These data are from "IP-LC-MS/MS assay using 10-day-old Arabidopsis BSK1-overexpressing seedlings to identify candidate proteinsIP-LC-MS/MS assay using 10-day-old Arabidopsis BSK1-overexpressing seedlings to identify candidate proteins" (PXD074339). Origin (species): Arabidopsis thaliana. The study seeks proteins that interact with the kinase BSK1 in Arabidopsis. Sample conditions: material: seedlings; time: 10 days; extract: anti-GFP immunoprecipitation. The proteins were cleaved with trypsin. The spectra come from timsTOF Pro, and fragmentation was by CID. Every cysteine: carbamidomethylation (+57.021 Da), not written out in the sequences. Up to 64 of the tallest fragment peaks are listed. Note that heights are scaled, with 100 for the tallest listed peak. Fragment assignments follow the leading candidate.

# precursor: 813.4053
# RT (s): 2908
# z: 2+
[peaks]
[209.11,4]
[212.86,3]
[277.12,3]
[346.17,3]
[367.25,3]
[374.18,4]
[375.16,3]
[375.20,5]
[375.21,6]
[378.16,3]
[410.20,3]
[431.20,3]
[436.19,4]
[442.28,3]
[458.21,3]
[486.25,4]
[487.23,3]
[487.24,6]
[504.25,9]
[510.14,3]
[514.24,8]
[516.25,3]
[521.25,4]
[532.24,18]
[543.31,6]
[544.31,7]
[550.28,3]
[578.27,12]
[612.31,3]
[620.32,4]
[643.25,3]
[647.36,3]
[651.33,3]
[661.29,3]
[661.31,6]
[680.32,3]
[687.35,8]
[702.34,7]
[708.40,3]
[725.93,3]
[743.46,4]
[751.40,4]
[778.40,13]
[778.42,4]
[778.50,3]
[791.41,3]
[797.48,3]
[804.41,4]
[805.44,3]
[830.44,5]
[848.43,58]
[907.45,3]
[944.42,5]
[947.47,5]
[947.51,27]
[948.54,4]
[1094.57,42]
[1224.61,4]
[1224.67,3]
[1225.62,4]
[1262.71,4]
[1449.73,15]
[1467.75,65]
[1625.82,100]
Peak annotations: [(209.11, "internal-AH"), (277.12, "internal-FE"), (374.18, "internal-PFE"), (504.25, "a5"), (514.24, "b5-H2O"), (532.24, "b5"), (612.31, "y11++"), (620.32, "internal-PFEFV"), (661.31, "b6-H2O"), (778.40, "b7"), (791.41, "y7"), (804.41, "parent-H2O++"), (848.43, "y8"), (947.51, "y9"), (1094.57, "y10"), (1449.73, "y13-H2O"), (1467.75, "y13")]
Leading candidate: TGPFEFVGFTTSAHK - 0.90
Modifications: none
Elemental formula: C76H108N18O22
Theoretical neutral mass: 1624.7886 Da
Precursor mass error: +4.6 ppm
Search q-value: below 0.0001
Order taken from the database: T1-G2, P3-F4, F9-K15